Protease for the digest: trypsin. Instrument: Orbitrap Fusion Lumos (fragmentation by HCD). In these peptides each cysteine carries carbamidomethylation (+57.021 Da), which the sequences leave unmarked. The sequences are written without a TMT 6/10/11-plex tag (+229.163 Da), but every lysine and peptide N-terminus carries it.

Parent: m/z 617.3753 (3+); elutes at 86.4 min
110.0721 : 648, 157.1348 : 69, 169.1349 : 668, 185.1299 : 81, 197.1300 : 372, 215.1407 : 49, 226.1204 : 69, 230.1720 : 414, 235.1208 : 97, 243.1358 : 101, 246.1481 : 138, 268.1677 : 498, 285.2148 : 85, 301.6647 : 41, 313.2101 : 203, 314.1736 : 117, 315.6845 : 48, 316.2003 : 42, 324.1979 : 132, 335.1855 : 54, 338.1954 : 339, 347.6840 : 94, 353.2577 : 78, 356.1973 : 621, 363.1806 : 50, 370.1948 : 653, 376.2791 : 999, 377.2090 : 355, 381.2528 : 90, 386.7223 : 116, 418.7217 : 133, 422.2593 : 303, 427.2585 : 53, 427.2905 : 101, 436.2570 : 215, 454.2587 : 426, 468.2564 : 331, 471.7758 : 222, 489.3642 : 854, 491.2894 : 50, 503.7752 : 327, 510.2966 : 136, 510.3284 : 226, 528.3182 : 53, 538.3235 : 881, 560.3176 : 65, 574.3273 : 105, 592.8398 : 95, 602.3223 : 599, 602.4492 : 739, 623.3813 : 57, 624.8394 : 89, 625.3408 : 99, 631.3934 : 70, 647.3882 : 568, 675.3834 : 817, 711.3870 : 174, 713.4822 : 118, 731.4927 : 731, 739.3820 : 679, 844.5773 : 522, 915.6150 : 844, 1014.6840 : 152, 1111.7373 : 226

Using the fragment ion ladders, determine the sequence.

The uncharged mass of the precursor at m/z 617.3753 (3+) is 1849.104 Da.

y series, reading in from the C-terminus, initial value water plus a proton (19.018):
y1 376.2791: +357.2613 = K(+229.16)
y2 489.3642: +113.0851 = L/I
y3 602.4492: +113.0850 = L/I
y4 731.4927: +129.0435 = E
y5 844.5773: +113.0846 = L/I
y6 915.6150: +71.0377 = A
y7 1014.6840: +99.0690 = V
y8 1111.7373: +97.0533 = P
From the last y ion to the intact peptide (MH+): 738.37 = a stretch of undetermined residues

b ladder, read from the N-terminal end, beginning with a proton (1.007):
b1 377.2090: +376.2017 = M(+15.99) with the terminal +229.16
b3 602.3223: +225.1133 = possibly P + Q (order not shown)
b4 739.3820: +137.0597 = H

Combined: M(+15.99)<225.1133>HPVALELLK. These steps give only the mass of each gap. L = Leu or Ile.

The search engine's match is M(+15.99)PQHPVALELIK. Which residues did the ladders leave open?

225.1133 = PQ (calculated 225.111)
The whole peptide comes to 1849.090 Da, against 1849.104 measured.

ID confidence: high
Peak identities:
376.2791  y1
538.3235  b3-CH4SO
489.3642  y2
915.6150  y6
675.3834  b4-CH4SO
602.4492  y3
731.4927  y4
739.3820  b4
169.1349  int. PV-CO
370.1948  b4^2
110.0721  immonium H
602.3223  b3
844.5773  y5
268.1677  int. PVA
230.1720  intact tag
197.1300  int. PV
377.2090  b1
468.2564  b6^2
503.7752  b7^2
1111.7373  y8
711.3870  a4
1014.6840  y7
510.2966  int. PVALE
418.7217  b5^2
713.4822  y4-H2O
314.1736  int. ALE
574.3273  a3
243.1358  int. LE
625.3408  b9^2 iso1
235.1208  int. HP
381.2528  int. PVAL
624.8394  b9^2
185.1299  int. AL
157.1348  int. AL-CO
226.1204  int. PQ
560.3176  b8^2
623.3813  int. PVALEL
427.2585  int. ALEL
363.1806  int. PQH
215.1407  int. LE-CO